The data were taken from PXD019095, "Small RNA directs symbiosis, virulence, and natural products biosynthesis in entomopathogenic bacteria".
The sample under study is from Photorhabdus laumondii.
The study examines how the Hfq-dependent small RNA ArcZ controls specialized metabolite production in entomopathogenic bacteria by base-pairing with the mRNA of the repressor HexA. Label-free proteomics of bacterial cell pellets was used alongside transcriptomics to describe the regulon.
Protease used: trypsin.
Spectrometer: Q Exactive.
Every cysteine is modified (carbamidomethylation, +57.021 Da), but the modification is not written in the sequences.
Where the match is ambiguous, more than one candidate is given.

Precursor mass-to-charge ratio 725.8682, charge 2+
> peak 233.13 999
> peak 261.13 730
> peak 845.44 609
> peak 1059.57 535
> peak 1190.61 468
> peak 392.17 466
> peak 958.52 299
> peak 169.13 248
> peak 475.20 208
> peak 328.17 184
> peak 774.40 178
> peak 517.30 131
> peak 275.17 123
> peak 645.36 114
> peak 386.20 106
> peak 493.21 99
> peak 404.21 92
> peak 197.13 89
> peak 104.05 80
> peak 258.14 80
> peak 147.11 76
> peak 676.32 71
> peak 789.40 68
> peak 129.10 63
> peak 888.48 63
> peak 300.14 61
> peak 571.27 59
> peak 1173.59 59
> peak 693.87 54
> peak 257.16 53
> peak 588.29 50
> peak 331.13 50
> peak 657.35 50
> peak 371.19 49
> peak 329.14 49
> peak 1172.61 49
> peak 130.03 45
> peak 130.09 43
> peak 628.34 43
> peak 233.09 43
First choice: M[Oxidation]LMTIAEQLEQK [99%]
PTMs: oxidation on M1; Molecular formula: C61H107N15O21S2; Observed mass: 1449.722 Da; Order not fixed by the main ion series: M1-L2
Interpreted peaks:
104.05  imm(M)
129.10  y1-H2O
130.09  y1-NH3
147.11  y1
197.13  b2-CH4SO
233.09  int(MT)
233.13  a2
257.16  y2-H2O
258.14  y2-NH3
261.13  b2
275.17  y2
328.17  b3-CH4SO
329.14  int(AEQ)
371.19  int(EQL)
386.20  y3-H2O
392.17  b3
404.21  y3
475.20  b4-H2O
493.21  b4
517.30  y4
588.29  b5-H2O
628.34  y5-NH3
645.36  y5
693.87  prec-CH4SO++
774.40  y6
845.44  y7
958.52  y8
1059.57  y9
1172.61  y10-H2O
1173.59  y10-H2O iso1
1190.61  y10